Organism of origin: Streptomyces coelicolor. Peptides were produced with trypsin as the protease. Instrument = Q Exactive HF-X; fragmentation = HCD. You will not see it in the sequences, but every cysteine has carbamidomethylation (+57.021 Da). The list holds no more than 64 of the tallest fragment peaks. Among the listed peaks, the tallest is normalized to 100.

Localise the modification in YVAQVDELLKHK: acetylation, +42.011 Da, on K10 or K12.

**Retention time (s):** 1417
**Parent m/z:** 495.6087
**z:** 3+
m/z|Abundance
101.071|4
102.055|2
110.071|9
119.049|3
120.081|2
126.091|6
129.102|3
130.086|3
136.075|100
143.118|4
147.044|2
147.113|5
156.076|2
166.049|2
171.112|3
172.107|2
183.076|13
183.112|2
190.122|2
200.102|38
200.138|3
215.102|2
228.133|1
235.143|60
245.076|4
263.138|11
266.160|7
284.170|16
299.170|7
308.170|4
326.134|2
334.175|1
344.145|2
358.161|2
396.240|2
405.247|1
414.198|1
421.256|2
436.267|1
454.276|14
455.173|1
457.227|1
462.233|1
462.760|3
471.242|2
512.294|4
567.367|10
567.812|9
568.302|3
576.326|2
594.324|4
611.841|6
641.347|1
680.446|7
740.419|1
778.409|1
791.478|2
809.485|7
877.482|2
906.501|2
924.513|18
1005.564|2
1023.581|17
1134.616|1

Localized to K10: YVAQVDELLK[Acetyl]HK. Putting the modification on K10 matches y1+ at 147.113 and y2+ at 284.170; putting it on K12 does not.

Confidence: 99%
Ion assignments: 101.07: immonium Q, 102.06: immonium E, 110.07: immonium H, 126.09: immonium K(ac)-NH3, 129.10: y1-H2O+, 130.09: y1-NH3+, 136.08: immonium Y, 143.12: immonium K(ac), 147.11: y1+, 171.11: int(VA), 172.11: int(AQ-CO), 200.10: int(AQ), 200.14: int(QV-CO), 215.10: int(VD), 228.13: int(QV), 235.14: a2+, 245.08: int(DE), 263.14: b2+, 266.16: y2-H2O+, 284.17: y2+, 299.17: int(VAQ), 308.17: int(K[Acetyl]H), 326.13: int(VDE-H2O), 334.18: b3+, 344.15: int(VDE), 358.16: int(DEL), 396.24: y6-H2O++, 405.25: y6++, 414.20: int(AQVD), 421.26: int(LK[Acetyl]H), 436.27: y3-H2O+, 454.28: y3+, 457.23: int(VDEL), 462.23: b4+, 462.76: y7++, 471.24: int(DELL), 512.29: y8++, 567.81: y9-NH3++, 576.33: y9++, 611.84: y10++, 680.45: y5+, 791.48: y6-H2O+, 809.49: y6+, 906.50: y7-H2O+, 924.51: y7+, 1005.56: y8-H2O+, 1023.58: y8+, 1134.62: y9-NH3+